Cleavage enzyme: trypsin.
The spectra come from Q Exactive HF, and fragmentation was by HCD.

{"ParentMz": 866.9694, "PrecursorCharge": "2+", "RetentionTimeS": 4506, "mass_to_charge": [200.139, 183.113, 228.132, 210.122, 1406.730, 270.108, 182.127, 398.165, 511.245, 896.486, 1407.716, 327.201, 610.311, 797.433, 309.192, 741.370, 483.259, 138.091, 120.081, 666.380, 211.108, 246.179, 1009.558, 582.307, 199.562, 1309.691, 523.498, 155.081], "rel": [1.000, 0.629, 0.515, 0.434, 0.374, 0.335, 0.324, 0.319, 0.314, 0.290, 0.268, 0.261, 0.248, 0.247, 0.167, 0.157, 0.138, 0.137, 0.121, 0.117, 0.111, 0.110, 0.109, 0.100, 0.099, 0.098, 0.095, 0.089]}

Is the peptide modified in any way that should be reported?
No modifications to list.

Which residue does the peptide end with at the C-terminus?
It is lysine (K).

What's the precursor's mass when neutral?
A neutral mass of 1731.924 Da follows from (m/z − 1.00728) × 2.

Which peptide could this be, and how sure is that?
- QVVPGDQLVMTATFVK - very high

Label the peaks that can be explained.
120.081 [imm(F)], 155.081 [internal PG], 200.139 [a2], 210.122 [b2-H2O], 211.108 [b2-NH3], 228.132 [b2], 246.179 [y2], 270.108 [internal PGD], 309.192 [b3-H2O], 327.201 [b3], 398.165 [internal PGDQ], 511.245 [internal PGDQL], 666.380 [y6], 896.486 [y8], 1009.558 [y9], 1309.691 [y12], 1406.730 [y13]

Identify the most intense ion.
It is a2 at m/z 200.139: the first 2 residues (QV), charge 1+, minus CO.

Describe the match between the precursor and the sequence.
That is an error of +0.8 ppm, since the calculated m/z is 866.9687.

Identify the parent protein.
3-hydroxyacyl-[acyl-carrier-protein] dehydratase FabZ (fabZ, Q04M51, Streptococcus pneumoniae), residues 95 to 110.

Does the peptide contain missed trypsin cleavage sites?
Zero.